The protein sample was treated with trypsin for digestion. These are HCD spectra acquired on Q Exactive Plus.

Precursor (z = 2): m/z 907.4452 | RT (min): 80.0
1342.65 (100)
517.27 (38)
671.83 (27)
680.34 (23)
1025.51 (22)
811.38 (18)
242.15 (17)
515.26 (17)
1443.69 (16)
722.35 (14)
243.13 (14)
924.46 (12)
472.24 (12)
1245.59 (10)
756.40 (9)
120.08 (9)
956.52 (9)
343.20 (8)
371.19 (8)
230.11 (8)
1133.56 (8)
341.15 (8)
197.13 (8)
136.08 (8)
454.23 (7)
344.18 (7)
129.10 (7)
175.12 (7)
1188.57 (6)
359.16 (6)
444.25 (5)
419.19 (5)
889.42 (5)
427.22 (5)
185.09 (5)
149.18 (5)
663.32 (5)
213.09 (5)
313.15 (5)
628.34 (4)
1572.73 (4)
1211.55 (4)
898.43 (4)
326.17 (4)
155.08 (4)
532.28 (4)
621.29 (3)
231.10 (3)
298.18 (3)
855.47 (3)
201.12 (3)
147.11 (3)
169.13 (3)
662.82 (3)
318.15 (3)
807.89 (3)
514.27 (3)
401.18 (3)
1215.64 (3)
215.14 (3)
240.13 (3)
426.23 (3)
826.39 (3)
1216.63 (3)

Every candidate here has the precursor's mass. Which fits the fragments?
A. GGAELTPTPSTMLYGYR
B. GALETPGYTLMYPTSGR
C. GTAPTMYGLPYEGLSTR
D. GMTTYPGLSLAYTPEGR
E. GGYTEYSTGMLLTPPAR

Which one? B, GALETPGYTLMYPTSGR. Compare the matched b and y ions: 2 for A, 16 for B, 2 for C, 2 for D and 1 for E.

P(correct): 99%
Explained peaks: 175.12 (y1), 517.27 (y5), 680.34 (y6), 811.38 (y7), 924.46 (y8), 1025.51 (y9), 1188.57 (y10), 1245.59 (y11), 1342.65 (y12), 671.83 (y12++), 1443.69 (y13), 722.35 (y13++), 1572.73 (y14), 242.15 (b3), 371.19 (b4), 472.24 (b5), 662.82 (y12-H2O++), 454.23 (b5-H2O), 343.20 (a4), 444.25 (a5), 898.43 (p-H2O++), 155.08 (internal-PG), 197.13 (internal-TL-H2O), 213.09 (internal-ET-H2O), 215.14 (internal-TL), 231.10 (internal-ET), 243.13 (internal-LE), 318.15 (internal-PGY), 326.17 (internal-LET-H2O), 344.18 (internal-LET), 419.19 (internal-TPGY), 532.28 (internal-PGYTL), 663.32 (internal-PGYTLM), 136.08 (Y immonium)